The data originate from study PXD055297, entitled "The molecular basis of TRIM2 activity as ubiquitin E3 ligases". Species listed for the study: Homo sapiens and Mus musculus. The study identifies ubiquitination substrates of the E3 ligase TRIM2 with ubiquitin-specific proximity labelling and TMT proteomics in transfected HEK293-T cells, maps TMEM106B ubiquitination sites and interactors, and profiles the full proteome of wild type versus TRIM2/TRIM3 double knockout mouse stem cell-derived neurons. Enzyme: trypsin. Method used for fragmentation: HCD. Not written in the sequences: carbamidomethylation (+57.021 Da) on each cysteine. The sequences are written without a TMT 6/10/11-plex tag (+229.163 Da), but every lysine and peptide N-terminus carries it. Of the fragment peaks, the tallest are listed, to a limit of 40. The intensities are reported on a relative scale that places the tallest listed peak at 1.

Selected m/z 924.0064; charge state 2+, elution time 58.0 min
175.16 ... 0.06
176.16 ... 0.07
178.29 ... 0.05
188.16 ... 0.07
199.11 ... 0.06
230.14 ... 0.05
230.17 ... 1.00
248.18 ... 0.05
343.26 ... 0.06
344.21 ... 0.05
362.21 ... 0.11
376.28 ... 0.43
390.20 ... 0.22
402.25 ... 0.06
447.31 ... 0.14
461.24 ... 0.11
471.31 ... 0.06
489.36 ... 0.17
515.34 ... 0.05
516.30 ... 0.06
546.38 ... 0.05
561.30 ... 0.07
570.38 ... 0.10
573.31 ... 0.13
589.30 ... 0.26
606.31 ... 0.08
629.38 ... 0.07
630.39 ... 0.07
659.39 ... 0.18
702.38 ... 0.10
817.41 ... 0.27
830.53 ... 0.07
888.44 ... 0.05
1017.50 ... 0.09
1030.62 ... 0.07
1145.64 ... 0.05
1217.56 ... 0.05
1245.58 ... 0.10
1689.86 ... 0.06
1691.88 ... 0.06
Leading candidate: CAQLDAENNILK
Assignment confidence: firm, 99%
PTMs: only the fixed ones | Elemental formula: C73[13C]8H137N19[15N]2O25S | Theoretical neutral mass: 1846.0024 Da | Mass error: -2.3 ppm | Bond coverage: 10 of 11 | Protein's organism: Mus musculus | Measured neutral mass: 1845.998 Da | Residues the ladder does not order: none
Labelled peaks:
230.17 tag ion
362.21 a1
376.28 y1
390.20 b1
461.24 b2
489.36 y2
561.30 a3
589.30 b3
702.38 b4
817.41 b5
830.53 y5
888.44 b6
1017.50 b7
1030.62 y7
1145.64 y8
1245.58 b9